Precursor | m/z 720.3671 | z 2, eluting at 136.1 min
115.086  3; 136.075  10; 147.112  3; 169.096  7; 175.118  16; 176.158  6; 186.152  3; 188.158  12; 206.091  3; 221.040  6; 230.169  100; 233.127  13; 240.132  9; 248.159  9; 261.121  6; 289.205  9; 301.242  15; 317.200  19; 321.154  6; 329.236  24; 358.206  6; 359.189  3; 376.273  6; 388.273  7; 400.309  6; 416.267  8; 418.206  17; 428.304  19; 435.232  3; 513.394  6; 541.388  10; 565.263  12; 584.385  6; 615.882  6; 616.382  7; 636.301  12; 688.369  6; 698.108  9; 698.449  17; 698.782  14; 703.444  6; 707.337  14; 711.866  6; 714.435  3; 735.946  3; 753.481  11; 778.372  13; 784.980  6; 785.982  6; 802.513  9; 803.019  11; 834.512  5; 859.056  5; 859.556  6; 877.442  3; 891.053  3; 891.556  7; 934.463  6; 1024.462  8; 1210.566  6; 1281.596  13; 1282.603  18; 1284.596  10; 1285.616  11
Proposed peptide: [+229.1629]-SVC[+45.9877]AAAVGAPYR [confident, 99%]
Modifications: a TMT 6/10/11-plex tag on the N-terminus and methylthio (MMTS) blocking on C3
Precursor mass error: -4.7 ppm
Share of listed intensity explained: 41%
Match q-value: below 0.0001
Protein match: Golgin subfamily A member 4 (Golga4, Q5U4E6)
Location: 2177-2188
Organism: Rattus norvegicus
Observed mass: 1438.720 Da
Order not shown by the fragments: P10-Y11
Annotation: intact tag = 230.169, b1+ = 317.200, y3-NH3+ = 418.206, y1+ = 175.118, b5+ = 707.337, b6+ = 778.372, b3+ = 565.263, b4+ = 636.301, imm. Y = 136.075, a1+ = 289.205, b2+ = 416.267, y10+ = 1024.462, a2+ = 388.273, b8+ = 934.463, y2-NH3+ = 321.154, y3+ = 435.232, b7+ = 877.442

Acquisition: The study covers Mus musculus and Rattus norvegicus. Protease: trypsin. Spectrometer: Q Exactive HF.